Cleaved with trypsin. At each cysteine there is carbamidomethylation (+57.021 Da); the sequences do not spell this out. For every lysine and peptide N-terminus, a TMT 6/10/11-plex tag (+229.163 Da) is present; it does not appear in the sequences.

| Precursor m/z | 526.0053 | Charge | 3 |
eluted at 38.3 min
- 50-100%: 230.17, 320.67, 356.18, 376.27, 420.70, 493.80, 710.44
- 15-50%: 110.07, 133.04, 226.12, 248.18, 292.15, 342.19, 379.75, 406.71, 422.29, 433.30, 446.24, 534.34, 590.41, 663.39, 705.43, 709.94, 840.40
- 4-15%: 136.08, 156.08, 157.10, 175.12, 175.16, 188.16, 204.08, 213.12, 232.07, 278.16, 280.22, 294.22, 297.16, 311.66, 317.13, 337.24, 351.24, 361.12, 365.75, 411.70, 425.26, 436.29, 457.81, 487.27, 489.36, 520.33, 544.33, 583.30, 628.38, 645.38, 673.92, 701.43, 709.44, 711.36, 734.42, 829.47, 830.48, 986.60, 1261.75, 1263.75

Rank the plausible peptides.
KNGIDTLK
Posterior probability: 99%

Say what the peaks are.
230.17 = tag ion; 294.22 = b1 2+; 351.24 = b2 2+; 376.27 = y1; 379.75 = b3 2+; 436.29 = b4 2+; 489.36 = y2; 493.80 = b5 2+; 520.33 = precursor-NH3 3+; 544.33 = b6 2+; 590.41 = y3; 705.43 = y4; 986.60 = b5

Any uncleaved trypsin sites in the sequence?
No cut occurred after K1, so the count is 1.